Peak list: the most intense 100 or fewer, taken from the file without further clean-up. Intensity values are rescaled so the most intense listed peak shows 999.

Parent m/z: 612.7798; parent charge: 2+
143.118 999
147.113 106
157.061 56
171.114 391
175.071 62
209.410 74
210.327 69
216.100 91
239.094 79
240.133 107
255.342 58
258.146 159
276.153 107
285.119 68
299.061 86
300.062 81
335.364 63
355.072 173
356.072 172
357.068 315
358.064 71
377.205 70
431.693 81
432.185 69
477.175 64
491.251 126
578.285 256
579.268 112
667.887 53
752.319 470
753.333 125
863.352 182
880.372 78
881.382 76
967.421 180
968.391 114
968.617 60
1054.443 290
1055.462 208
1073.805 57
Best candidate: GLSSQC(pam)SNTEK 90%
Molecular formula: C47H81N15O21S
Calculated mass: 1223.5452 Da
Share of listed intensity explained: 66%
Bonds covered: 9 of 10
Source protein: Semenogelin-2 (SEMG2, Q02383)
Position in protein: 154-164
Species: Homo sapiens
Neutral mass: 1223.545 Da
Stretches of unproven order: G1-L2
Assigned peaks: 143.118: a2, 147.113: y1, 157.061: internal SS-H2O, 171.114: b2, 175.071: internal SS, 216.100: internal SQ, 240.133: b3-H2O, 258.146: b3, 276.153: y2, 377.205: y3, 431.693: y7-H2O^2, 432.185: y7-NH3^2, 477.175: internal SSQC(pam), 491.251: y4, 578.285: y5, 752.319: y6, 863.352: y7-NH3, 880.372: y7, 881.382: y7 iso1, 967.421: y8, 1054.443: y9

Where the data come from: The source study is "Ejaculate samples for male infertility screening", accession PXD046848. In terms of species, the sample is from Homo sapiens. Experimental condition: material: seminal plasma; clinical group: healthy normozoospermic fertile. Cleavage enzyme: trypsin. Acquisition instrument: Q Exactive HF.